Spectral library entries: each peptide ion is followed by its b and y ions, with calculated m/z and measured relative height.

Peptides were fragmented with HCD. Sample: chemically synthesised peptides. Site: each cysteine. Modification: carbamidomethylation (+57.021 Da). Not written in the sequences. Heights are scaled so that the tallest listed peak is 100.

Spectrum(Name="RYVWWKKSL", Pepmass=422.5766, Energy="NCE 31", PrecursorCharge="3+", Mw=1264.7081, mzs=[132.102,219.134,320.172,331.205,347.229,419.240,475.324,524.298,567.814,605.319,661.403,791.399,919.494], intensities=[18,7,50,2,40,100,36,14,7,62,18,28,40], annotation=["y1","y2","b2","y5++","y3","b3","y4","b7++","b8++","b4","y5","b5","b6"])

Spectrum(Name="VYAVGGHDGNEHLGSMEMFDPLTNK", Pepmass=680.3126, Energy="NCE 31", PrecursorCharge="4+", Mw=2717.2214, mzs=[147.113,261.156,263.139,286.674,334.176,344.187,362.203,417.721,433.245,475.287,483.242,572.340,618.773,675.315,684.346,687.367,703.826,747.342,762.669,795.691,799.373,810.381,812.862,819.370,820.032,834.436,856.395,873.725,877.384,942.904,960.435,965.476,970.438,1016.438,1017.948,1073.952,1094.519,1099.480,1143.499,1225.559,1236.539,1312.591,1369.613,1482.697], intensities=[8,16,29,29,22,5,26,1,2,9,1,100,7,6,2,25,4,14,2,2,4,2,6,6,6,17,1,2,43,15,1,7,1,2,1,3,3,2,2,1,2,1,2,1], annotation=["y1","y2","b2","y5++","b3","y6++","y3","y7++","b4","y4","y8++","y5","b12++","b13++","b7","y6","b14++","b15++","y21+++","y22+++","b8","y14++","b16++","y23+++","b23+++","y7","b9","y24+++","b17++","b18++","y17++","y8","b10","b19++","y18++","b20++","y9","b11","y21++","y10","b12","y11","y12","y13"])

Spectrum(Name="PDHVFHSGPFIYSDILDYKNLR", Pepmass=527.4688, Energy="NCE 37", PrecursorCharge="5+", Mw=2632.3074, mzs=[175.119,213.087,288.203,347.206,350.146,367.174,402.246,404.719,410.690,439.201,449.214,461.261,487.728,517.803,530.341,561.262,575.317,596.283,618.833,693.404,700.364,733.342,808.431,820.374,877.395,921.515,1034.599,1121.516,1149.626,1236.658], intensities=[29,10,10,21,32,9,30,17,5,52,11,46,34,25,35,55,20,13,43,80,11,13,100,5,21,81,10,8,7,4], annotation=["y1","b2","y2","y5++","b3","b6++","y3","y6++","b7++","b8++","b4","y7++","b9++","y8++","y4","b10++","y9++","b5","y10++","y5","y11++","b6","y6","b7","b8","y7","y8","b10","y9","y10"])

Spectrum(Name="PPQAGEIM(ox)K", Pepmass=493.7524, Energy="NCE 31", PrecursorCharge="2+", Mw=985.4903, mzs=[147.113,195.113,294.148,297.152,323.171,394.208,396.700,407.232,445.226,451.230,536.275,580.273,593.296,664.333,693.357,792.392,840.392,889.445], intensities=[21,8,20,5,10,7,2,10,100,3,1,42,10,26,44,12,9,28], annotation=["y1","b2","y2","y5++","b3","b4","y7++","y3","y8++","b5","y4","b6","y5","y6","b7","y7","b8","y8"])

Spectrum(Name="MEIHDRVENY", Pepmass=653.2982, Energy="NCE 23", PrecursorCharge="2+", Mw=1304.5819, mzs=[182.081,261.090,296.124,466.715,511.233,523.257,562.761,795.363,932.422,1010.472,1045.506], intensities=[28,55,31,57,22,100,89,54,75,53,43], annotation=["y1","b2","y2","y7++","b4","y8++","b9++","y6","y7","b8","y8"])

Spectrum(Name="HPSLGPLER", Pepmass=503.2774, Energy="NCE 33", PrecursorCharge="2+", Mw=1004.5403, mzs=[175.119,235.119,434.748,492.257,514.298,571.320,684.404,771.436,831.436,868.489], intensities=[43,100,48,4,12,27,29,64,8,79], annotation=["y1","b2","y8++","b5","y4","y5","y6","y7","b8","y8"])

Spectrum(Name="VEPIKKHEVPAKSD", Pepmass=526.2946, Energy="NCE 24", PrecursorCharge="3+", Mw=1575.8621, mzs=[134.045,221.077,229.118,259.134,349.172,416.756,441.719,481.277,505.767,517.262,530.811,569.814,614.856,616.330,626.356,674.883,678.904,695.445,739.404,745.373,832.504,882.432,1060.615], intensities=[1,3,30,1,1,8,3,2,1,11,5,2,1,2,2,100,4,1,3,1,3,1,1], annotation=["y1","y2","b2","y5++","y3","b7++","y8++","b8++","y9++","y5","b9++","y10++","b11++","y6","y11++","y12++","b12++","b6","y13++","y7","b7","y8","b9"])

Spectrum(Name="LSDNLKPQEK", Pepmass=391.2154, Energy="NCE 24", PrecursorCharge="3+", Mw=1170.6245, mzs=[147.113,201.123,276.155,428.748,430.193,486.261,501.267,529.777,629.362,742.446], intensities=[6,3,2,9,4,19,17,100,6,3], annotation=["y1","b2","y2","y7++","b4","y8++","y4","y9++","y5","y6"])

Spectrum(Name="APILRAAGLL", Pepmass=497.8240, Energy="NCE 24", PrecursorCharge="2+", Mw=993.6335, mzs=[132.102,169.097,245.186,282.181,302.207,311.705,347.224,373.245,375.735,395.265,413.779,432.277,444.282,462.305,551.366,600.383,622.404,693.441,713.467,750.462,826.551,863.546,923.604], intensities=[33,21,10,12,7,1,3,2,11,6,6,47,3,100,7,19,6,23,43,32,51,59,7], annotation=["y1","b2","y2","b3","y3","b6++","b7++","y4","b8++","b4","y8++","b9++","y5","y9++","b5","y6","b6","b7","y7","b8","y8","b9","y9"])

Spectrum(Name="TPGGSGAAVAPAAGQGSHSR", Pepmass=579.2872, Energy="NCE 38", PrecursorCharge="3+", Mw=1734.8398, mzs=[175.119,199.108,243.625,256.129,262.151,272.135,313.151,336.165,364.675,399.210,400.194,435.712,457.204,484.239,486.242,519.757,528.241,543.263,599.278,640.329,671.322,698.347,728.343,769.377,769.384,781.371,799.381,870.418,937.474,967.470,1038.508,1137.576], intensities=[15,9,1,3,9,4,4,2,12,13,18,10,2,73,10,11,19,53,68,3,20,42,87,35,35,3,80,55,2,100,18,3], annotation=["y1","b2","y4++","b3","y2","y5++","b4","y6++","y7++","y3","y8++","y9++","b6","y10++","y4","y11++","b7","y5","b8","y14++","y6","b9","y7","y18++","b10","b19++","y8","y9","b12","y10","y11","y12"])

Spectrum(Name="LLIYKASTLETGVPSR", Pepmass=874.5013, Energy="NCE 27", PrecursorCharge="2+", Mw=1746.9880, mzs=[175.119,227.175,340.259,359.204,458.272,503.323,515.294,616.341,623.344,631.418,702.455,704.875,745.384,761.417,789.487,817.959,858.468,890.535,959.516,1003.619,1046.548,1117.585,1132.661,1233.709,1245.680,1290.730,1389.799,1408.743,1521.827], intensities=[4,40,35,37,3,8,9,17,28,6,30,44,18,36,5,11,19,3,20,6,67,100,5,3,41,2,17,35,6], annotation=["y1","b2","b3","y3","y4","b4","y5","y6","y12++","b5","b6","y13++","y7","y14++","b7","y15++","y8","b8","y9","b9","y10","y11","b10","b11","y12","b12","b13","y13","y14"])

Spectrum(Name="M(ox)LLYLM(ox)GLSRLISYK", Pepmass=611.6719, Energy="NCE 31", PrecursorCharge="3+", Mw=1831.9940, mzs=[147.113,261.127,310.176,374.211,390.242,397.208,433.758,510.292,518.811,537.274,592.329,605.820,623.376,648.871,730.403,779.477,786.945,866.509,1036.615,1183.650,1296.734], intensities=[16,41,11,35,4,16,2,4,8,3,24,2,3,40,100,3,92,5,10,4,1], annotation=["y1","b2","y2","b3","y6++","y3","y7++","y4","y9++","b4","y10++","b10++","y5","y11++","y12++","y6","y13++","y7","y9","y10","y11"])

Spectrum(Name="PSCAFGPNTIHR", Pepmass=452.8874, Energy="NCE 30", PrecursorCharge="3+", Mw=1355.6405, mzs=[156.593,175.119,185.092,213.135,312.178,345.123,369.206,397.717,416.160,425.262,471.251,506.770,526.310,563.228,586.785,620.250,630.301,640.353,737.405,794.427,941.495,1012.532], intensities=[7,79,36,5,100,22,54,39,96,62,9,8,85,16,9,46,17,73,46,69,37,16], annotation=["y2++","y1","b2","y3++","y2","b3","y6++","y7++","b4","y3","y8++","y9++","y4","b5","y10++","b6","y11++","y5","y6","y7","y8","y9"])

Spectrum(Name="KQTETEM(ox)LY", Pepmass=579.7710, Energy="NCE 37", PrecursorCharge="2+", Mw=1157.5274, mzs=[182.081,257.161,295.165,358.208,487.251,588.299,717.341,864.377,977.461], intensities=[100,10,25,9,18,14,67,23,6], annotation=["y1","b2","y2","b3","b4","b5","b6","b7","b8"])